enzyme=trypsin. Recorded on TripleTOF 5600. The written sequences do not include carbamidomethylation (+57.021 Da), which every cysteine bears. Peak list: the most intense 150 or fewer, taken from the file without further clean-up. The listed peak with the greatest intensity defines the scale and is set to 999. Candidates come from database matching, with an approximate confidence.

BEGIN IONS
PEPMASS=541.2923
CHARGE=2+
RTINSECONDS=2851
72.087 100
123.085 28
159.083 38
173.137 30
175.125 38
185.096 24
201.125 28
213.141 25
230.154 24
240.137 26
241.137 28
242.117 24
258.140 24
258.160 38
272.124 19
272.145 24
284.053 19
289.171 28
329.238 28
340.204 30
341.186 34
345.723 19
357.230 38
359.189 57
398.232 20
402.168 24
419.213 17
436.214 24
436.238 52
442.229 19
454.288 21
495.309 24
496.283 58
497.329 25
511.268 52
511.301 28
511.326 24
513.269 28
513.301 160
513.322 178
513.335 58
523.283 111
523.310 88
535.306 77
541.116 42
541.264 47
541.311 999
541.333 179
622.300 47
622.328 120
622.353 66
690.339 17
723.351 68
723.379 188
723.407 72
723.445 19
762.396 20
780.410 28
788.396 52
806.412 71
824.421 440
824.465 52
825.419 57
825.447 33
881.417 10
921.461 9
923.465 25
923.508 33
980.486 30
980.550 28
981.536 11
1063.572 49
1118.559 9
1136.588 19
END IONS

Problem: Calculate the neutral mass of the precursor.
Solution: Computed: 1080.570 Da. Method: (m/z − 1.00728) × 2.

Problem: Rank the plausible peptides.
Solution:
1) TGVTTSVFNR - 99%

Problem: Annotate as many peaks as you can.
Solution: y1 = 175.13, a3 = 230.15, b3-H2O = 240.14, b3 = 258.14, y2-NH3 = 272.15, y2 = 289.17, b4-H2O = 341.19, b4 = 359.19, y3-NH3 = 419.21, y3 = 436.24, b5-H2O = 442.23, y4 = 535.31, y5 = 622.33, y6 = 723.38, y7-H2O = 806.41, y7 = 824.42, y7 isotope = 825.42, y8 = 923.51, y9 = 980.49

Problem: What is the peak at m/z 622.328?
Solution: Ion: y5. m/z: 622.328. Corresponds to the last 5 residues (SVFNR), charge 1+.